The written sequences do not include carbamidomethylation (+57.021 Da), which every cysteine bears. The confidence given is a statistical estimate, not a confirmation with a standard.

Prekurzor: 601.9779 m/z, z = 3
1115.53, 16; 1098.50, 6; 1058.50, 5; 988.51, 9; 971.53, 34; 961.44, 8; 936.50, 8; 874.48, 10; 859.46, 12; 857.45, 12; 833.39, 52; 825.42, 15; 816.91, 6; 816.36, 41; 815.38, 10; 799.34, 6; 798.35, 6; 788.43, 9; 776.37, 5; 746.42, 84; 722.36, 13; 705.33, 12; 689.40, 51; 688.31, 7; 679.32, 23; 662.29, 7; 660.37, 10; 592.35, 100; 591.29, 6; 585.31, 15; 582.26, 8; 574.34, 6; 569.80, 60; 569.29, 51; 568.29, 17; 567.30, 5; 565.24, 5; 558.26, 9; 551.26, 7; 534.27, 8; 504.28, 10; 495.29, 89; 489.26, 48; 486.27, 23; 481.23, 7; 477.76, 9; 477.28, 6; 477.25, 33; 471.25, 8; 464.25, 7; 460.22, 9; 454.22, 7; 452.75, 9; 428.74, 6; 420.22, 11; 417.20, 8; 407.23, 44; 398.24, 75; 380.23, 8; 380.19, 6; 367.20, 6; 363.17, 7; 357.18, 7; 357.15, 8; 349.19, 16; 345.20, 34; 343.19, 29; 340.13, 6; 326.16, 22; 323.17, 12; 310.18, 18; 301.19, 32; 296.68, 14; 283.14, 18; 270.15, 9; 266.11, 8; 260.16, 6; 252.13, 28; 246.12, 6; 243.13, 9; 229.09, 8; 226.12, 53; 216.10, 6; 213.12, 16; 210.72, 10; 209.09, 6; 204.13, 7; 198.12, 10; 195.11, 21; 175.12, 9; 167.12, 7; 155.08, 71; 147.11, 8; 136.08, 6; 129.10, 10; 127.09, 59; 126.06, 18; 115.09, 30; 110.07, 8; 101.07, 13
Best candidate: GPPPQGGNQPQGPPPPPGK
Match confidence: near certain, 98%
Calculated monoisotopic mass: 1802.9064 Da
Precursor error: +3.0 ppm
Neutral mass: 1802.912 Da
Annotated peaks: 147.11 = y1; 204.13 = y2; 301.19 = y3; 398.24 = y4; 495.29 = y5; 592.35 = y6; 296.68 = y6++; 689.40 = y7; 345.20 = y7++; 746.42 = y8; 874.48 = y9; 971.53 = y10; 486.27 = y10++; 825.42 = y17++; 155.08 = b2; 252.13 = b3; 349.19 = b4; 477.25 = b5; 534.27 = b6; 591.29 = b7; 705.33 = b8; 833.39 = b9; 1058.50 = b11; 1115.53 = b12; 129.10 = y1-H2O; 380.23 = y4-H2O; 857.45 = y9-NH3; 477.76 = y10-NH3++; 816.91 = y17-NH3++; 460.22 = b5-NH3; 688.31 = b8-NH3; 815.38 = b9-H2O; 816.36 = b9-NH3; 1098.50 = b12-NH3; 127.09 = a2; 167.12 = internal PP-CO; 195.11 = internal PP; 198.12 = internal PQ-CO; 226.12 = internal PQ; 229.09 = internal GGN; 283.14 = internal PQG; 323.17 = internal PPQ; 357.15 = internal QGGN; 380.19 = internal PPQG; 420.22 = internal PPPQ; 551.26 = internal PPQGGN; 582.26 = internal PQGGNQ; 101.07 = immonium Q

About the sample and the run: The sample derives from Homo sapiens. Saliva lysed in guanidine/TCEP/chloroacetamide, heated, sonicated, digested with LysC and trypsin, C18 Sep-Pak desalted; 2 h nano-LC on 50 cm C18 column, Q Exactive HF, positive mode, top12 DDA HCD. The technique used to fragment the peptides was HCD.